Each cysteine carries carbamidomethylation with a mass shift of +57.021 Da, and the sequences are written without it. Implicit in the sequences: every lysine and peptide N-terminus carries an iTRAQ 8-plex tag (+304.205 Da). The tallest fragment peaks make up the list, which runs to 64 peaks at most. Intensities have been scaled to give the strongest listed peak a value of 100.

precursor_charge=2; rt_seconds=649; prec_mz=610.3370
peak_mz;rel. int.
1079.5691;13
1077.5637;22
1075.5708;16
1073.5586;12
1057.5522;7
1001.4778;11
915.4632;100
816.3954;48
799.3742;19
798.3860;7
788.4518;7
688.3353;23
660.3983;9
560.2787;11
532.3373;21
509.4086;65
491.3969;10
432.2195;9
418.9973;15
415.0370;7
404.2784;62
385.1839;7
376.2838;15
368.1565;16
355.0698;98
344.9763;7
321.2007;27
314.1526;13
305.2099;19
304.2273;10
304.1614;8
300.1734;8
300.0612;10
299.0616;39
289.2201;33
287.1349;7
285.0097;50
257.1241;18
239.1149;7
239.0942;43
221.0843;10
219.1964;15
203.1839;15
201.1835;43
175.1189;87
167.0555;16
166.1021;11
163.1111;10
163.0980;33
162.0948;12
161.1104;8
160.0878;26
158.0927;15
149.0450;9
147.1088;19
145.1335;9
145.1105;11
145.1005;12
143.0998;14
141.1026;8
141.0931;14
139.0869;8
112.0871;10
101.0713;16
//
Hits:
1. VQQQQER, almost certain
Chemical formula: C43[13C]7H86N17[15N]O17 | Calculated mass: 1218.6624 Da | Precursor mass error: -2.4 ppm | Measured neutral mass: 1218.659 Da
Annotated peaks:
* 101.0713 = imm Q
* 112.0871 = imm R-NH3
* 158.0927 = y1-NH3+
* 175.1189 = y1+
* 287.1349 = y2-NH3+
* 304.1614 = y2+
* 305.2099 = whole tag
* 376.2838 = a1+
* 385.1839 = QQQ internal
* 404.2784 = b1+
* 432.2195 = y3+
* 532.3373 = b2+
* 560.2787 = y4+
* 660.3983 = b3+
* 688.3353 = y5+
* 788.4518 = b4+
* 798.3860 = y6-H2O+
* 799.3742 = y6-NH3+
* 816.3954 = y6+

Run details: The biological material was derived from Microcystis aeruginosa. Recorded for this sample: strain: FACHB-905; material: cells; medium: BG-11 with varied phosphorus; time: 7 days; mixed conditions: phosphorus 5.4 mg/L (2 replicates), 0.054 mg/L (3 replicates), 0 mg/L (3 replicates); fraction: SCX fraction 6. Protease for the digest: trypsin. The instrument was Q Exactive HF, and the fragmentation method was HCD.